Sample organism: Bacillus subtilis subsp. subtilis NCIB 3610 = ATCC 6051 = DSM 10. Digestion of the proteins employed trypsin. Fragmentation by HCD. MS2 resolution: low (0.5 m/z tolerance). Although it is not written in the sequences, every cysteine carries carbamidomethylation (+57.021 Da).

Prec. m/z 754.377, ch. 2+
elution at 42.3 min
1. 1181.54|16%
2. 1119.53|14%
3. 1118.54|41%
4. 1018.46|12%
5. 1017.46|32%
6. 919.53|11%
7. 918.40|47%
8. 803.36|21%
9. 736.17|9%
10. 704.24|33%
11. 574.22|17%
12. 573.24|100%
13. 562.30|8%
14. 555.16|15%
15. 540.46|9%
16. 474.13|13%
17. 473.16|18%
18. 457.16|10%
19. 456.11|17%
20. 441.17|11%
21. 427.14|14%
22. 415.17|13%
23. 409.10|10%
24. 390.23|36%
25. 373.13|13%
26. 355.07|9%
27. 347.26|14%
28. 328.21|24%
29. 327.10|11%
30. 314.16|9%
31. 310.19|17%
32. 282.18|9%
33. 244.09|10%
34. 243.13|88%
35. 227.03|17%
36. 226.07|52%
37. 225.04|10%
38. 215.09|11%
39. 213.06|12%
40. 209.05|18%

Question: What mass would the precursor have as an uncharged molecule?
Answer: The m/z less the proton mass (1.00728), all multiplied by 2, is 1506.739 Da.

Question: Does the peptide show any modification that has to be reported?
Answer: No, there is none to report.

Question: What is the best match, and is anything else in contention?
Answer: NQFTVDVMPETVK
Probability: 99%
Close rivals: nothing close

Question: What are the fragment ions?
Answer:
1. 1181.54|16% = none
2. 1119.53|14% = y10 13C
3. 1118.54|41% = y10
4. 1018.46|12% = y9 13C
5. 1017.46|32% = y9
6. 919.53|11% = y8 13C
7. 918.40|47% = y8
8. 803.36|21% = y7
9. 736.17|9% = none
10. 704.24|33% = y6
11. 574.22|17% = y5 13C
12. 573.24|100% = y5
13. 562.30|8% = a5
14. 555.16|15% = none
15. 540.46|9% = none
16. 474.13|13% = none
17. 473.16|18% = b4-H2O
18. 457.16|10% = none
19. 456.11|17% = none
20. 441.17|11% = none
21. 427.14|14% = none
22. 415.17|13% = none
23. 409.10|10% = none
24. 390.23|36% = b3
25. 373.13|13% = b3-NH3
26. 355.07|9% = none
27. 347.26|14% = y3
28. 328.21|24% = none
29. 327.10|11% = none
30. 314.16|9% = none
31. 310.19|17% = none
32. 282.18|9% = none
33. 244.09|10% = none
34. 243.13|88% = b2
35. 227.03|17% = none
36. 226.07|52% = b2-NH3
37. 225.04|10% = b2-H2O
38. 215.09|11% = a2
39. 213.06|12% = none
40. 209.05|18% = none

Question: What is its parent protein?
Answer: Riboflavin synthase (ribE, P16440), residues 56 to 68.

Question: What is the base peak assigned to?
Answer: The peak at m/z 573.24 is the ion y5, which here means the last 5 residues (PETVK), charge 1+.

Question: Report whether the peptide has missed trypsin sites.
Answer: Missed sites: 0.

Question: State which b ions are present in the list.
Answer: b2 and b3.